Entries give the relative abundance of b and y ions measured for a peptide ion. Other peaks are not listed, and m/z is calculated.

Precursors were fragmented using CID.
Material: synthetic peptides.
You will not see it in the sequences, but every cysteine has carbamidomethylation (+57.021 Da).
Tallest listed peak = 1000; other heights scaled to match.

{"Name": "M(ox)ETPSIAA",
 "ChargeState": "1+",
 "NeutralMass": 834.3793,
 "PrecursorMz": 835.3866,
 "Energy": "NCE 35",
 "data": [[746.34, 800, "b7"], [675.30, 1000, "b6"], [562.22, 82, "b5"], [559.31, 188, "y6"], [458.26, 871, "y5"], [378.13, 118, "b3"], [277.09, 35, "b2"]]}

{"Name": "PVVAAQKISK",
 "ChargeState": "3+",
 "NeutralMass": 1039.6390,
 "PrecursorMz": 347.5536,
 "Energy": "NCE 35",
 "data": [[745.46, 30, "y7"], [694.42, 20, "b7"], [674.42, 50, "y6"], [603.38, 30, "y5"], [566.33, 40, "b6"], [475.32, 80, "y4"], [472.30, 380, "y9^2+"], [447.77, 20, "b9^2+"], [438.27, 60, "b5"], [422.77, 1000, "y8^2+"], [404.26, 50, "b8^2+"], [373.23, 130, "y7^2+"], [367.23, 50, "b4"], [337.71, 150, "y6^2+"], [302.19, 80, "y5^2+"], [296.20, 40, "b3"], [238.17, 20, "y4^2+"], [234.14, 60, "y2"], [197.13, 150, "b2"], [147.11, 30, "y1"]]}

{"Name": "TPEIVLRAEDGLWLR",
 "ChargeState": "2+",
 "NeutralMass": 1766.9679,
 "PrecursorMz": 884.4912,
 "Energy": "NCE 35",
 "data": [[1593.86, 36, "b14"], [1480.78, 12, "b13"], [1294.70, 36, "b12"], [1124.59, 750, "b10"], [1009.57, 60, "b9"], [959.49, 60, "y8"], [833.97, 24, "y14^2+"], [809.49, 36, "b7"], [797.44, 36, "b14^2+"], [785.44, 60, "y13^2+"], [759.41, 83, "y6"], [740.89, 12, "b13^2+"], [720.92, 179, "y12^2+"], [644.39, 1000, "y5"], [540.30, 12, "b5"], [474.28, 12, "y3"]]}

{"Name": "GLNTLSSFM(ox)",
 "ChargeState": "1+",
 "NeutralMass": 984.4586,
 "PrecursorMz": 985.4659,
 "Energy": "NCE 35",
 "data": [[928.44, 29, "y8"], [820.42, 957, "b8"], [815.36, 343, "y7"], [701.32, 371, "y6"], [673.35, 314, "b7"], [600.27, 300, "y5"], [586.32, 343, "b6"], [499.29, 371, "b5"], [487.19, 1000, "y4"], [400.15, 29, "y3"], [386.20, 86, "b4"], [313.12, 229, "y2"]]}

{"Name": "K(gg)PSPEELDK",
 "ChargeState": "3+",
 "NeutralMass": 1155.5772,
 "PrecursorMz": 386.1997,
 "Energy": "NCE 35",
 "data": [[817.39, 30, "y7"], [782.37, 20, "b6"], [730.36, 100, "y6"], [653.33, 130, "b5"], [633.31, 90, "y5"], [524.28, 30, "b4"], [505.74, 300, "b8^2+"], [504.27, 970, "y4"], [457.73, 60, "y8^2+"], [448.23, 150, "b7^2+"], [427.23, 310, "b3"], [409.20, 570, "y7^2+"], [391.69, 230, "b6^2+"], [375.22, 500, "y3"], [365.68, 660, "y6^2+"], [340.20, 930, "b2"], [327.17, 1000, "b5^2+"], [262.64, 190, "b4^2+"], [262.14, 90, "y2"], [252.64, 60, "y4^2+"], [214.12, 80, "b3^2+"], [188.12, 10, "y3^2+"], [170.60, 20, "b2^2+"], [147.11, 60, "y1"]]}

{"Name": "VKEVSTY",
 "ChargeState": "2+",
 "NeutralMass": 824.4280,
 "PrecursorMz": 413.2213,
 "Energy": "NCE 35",
 "data": [[726.37, 208, "y6"], [644.36, 857, "b6"], [598.27, 338, "y5"], [543.31, 208, "b5"], [469.23, 39, "y4"], [456.28, 1000, "b4"], [370.16, 714, "y3"], [363.69, 13, "y6^2+"], [357.21, 91, "b3"], [322.68, 26, "b6^2+"], [283.13, 312, "y2"], [228.17, 234, "b2"], [182.08, 688, "y1"]]}

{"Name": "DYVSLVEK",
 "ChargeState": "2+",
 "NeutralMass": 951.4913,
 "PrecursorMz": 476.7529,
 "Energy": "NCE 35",
 "data": [[806.39, 20, "b7"], [677.35, 20, "b6"], [674.41, 1000, "y6"], [578.28, 10, "b5"], [575.34, 580, "y5"], [488.31, 30, "y4"], [465.20, 20, "b4"], [419.24, 20, "y7^2+"], [378.17, 230, "b3"], [375.22, 30, "y3"], [337.71, 10, "y6^2+"], [279.10, 500, "b2"], [276.16, 30, "y2"]]}

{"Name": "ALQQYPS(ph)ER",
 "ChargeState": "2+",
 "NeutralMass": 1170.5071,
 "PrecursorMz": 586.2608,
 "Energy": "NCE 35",
 "data": [[997.40, 20, "b8"], [987.39, 20, "y7"], [868.36, 10, "b7"], [859.33, 100, "y6"], [731.28, 280, "y5"], [701.36, 40, "b6"], [604.31, 500, "b5"], [568.21, 1000, "y4"], [550.74, 70, "y8^2+"], [494.20, 380, "y7^2+"], [471.16, 190, "y3"], [441.25, 150, "b4"], [313.19, 120, "b3"], [304.16, 50, "y2"], [185.13, 30, "b2"], [175.12, 20, "y1"]]}

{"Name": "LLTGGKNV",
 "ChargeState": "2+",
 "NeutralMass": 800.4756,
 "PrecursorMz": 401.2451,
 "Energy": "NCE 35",
 "data": [[688.40, 20, "y7"], [684.40, 30, "b7"], [575.31, 1000, "y6"], [570.36, 10, "b6"], [474.27, 130, "y5"], [417.25, 30, "y4"], [385.24, 10, "b4"], [344.70, 10, "y7^2+"], [342.71, 20, "b7^2+"], [328.22, 90, "b3"], [288.16, 50, "y6^2+"], [227.18, 390, "b2"]]}

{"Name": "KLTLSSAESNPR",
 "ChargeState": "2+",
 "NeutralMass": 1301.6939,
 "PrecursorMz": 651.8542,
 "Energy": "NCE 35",
 "data": [[1174.61, 323, "y11"], [1061.52, 824, "y10"], [1031.54, 88, "b10"], [960.47, 412, "y9"], [917.49, 59, "b9"], [847.39, 1000, "y8"], [830.46, 206, "b8"], [760.36, 559, "y7"], [701.42, 118, "b7"], [673.33, 323, "y6"], [630.38, 206, "b6"], [602.29, 353, "y5"], [587.81, 412, "y11^2+"], [564.80, 29, "b11^2+"], [543.35, 147, "b5"], [531.26, 29, "y10^2+"], [473.25, 353, "y4"], [456.32, 147, "b4"], [386.21, 59, "y3"], [343.23, 29, "b3"], [272.17, 118, "y2"], [242.19, 88, "b2"]]}